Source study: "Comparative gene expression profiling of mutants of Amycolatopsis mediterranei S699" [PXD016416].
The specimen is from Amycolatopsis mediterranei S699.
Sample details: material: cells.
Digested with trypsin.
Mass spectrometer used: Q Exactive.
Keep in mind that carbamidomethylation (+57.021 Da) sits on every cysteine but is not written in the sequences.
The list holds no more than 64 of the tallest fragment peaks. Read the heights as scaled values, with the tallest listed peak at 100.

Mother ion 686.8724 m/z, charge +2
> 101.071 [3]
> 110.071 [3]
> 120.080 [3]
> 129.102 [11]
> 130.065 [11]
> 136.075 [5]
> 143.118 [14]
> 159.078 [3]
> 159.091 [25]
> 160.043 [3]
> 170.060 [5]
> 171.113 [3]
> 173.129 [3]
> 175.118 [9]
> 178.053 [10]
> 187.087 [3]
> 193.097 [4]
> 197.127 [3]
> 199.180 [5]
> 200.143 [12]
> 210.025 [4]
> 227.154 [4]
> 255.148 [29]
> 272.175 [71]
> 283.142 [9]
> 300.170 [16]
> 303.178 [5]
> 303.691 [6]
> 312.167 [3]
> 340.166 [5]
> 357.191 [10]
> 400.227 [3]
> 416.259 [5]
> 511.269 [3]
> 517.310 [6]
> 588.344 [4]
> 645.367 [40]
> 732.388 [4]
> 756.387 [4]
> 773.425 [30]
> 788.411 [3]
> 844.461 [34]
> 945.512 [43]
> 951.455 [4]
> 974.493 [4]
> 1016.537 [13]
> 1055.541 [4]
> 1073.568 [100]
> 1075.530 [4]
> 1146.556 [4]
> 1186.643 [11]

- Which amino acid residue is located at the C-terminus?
  Arginine [R].

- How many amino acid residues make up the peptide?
  The peptide has 14 residues.

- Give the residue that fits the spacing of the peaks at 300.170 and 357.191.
  With a residue mass of 57.021, glycine (G) matches the gap of 57.021.

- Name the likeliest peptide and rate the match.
    WLGATAQGATLAGR (very strong)

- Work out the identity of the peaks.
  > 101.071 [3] [imm. Q]
> 110.071 [3] [?]
> 120.080 [3] [?]
> 129.102 [11] [?]
> 130.065 [11] [?]
> 136.075 [5] [?]
> 143.118 [14] [internal-LG-CO]
> 159.078 [3] [?]
> 159.091 [25] [imm. W]
> 160.043 [3] [?]
> 170.060 [5] [?]
> 171.113 [3] [internal-LG]
> 173.129 [3] [?]
> 175.118 [9] [y1]
> 178.053 [10] [?]
> 187.087 [3] [?]
> 193.097 [4] [?]
> 197.127 [3] [?]
> 199.180 [5] [?]
> 200.143 [12] [?]
> 210.025 [4] [?]
> 227.154 [4] [?]
> 255.148 [29] [?]
> 272.175 [71] [a2]
> 283.142 [9] [?]
> 300.170 [16] [b2]
> 303.178 [5] [y3]
> 303.691 [6] [?]
> 312.167 [3] [?]
> 340.166 [5] [?]
> 357.191 [10] [b3]
> 400.227 [3] [?]
> 416.259 [5] [y4]
> 511.269 [3] [b5-H2O]
> 517.310 [6] [y5]
> 588.344 [4] [y6]
> 645.367 [40] [y7]
> 732.388 [4] [?]
> 756.387 [4] [?]
> 773.425 [30] [y8]
> 788.411 [3] [?]
> 844.461 [34] [y9]
> 945.512 [43] [y10]
> 951.455 [4] [?]
> 974.493 [4] [?]
> 1016.537 [13] [y11]
> 1055.541 [4] [?]
> 1073.568 [100] [y12]
> 1075.530 [4] [?]
> 1146.556 [4] [?]
> 1186.643 [11] [y13]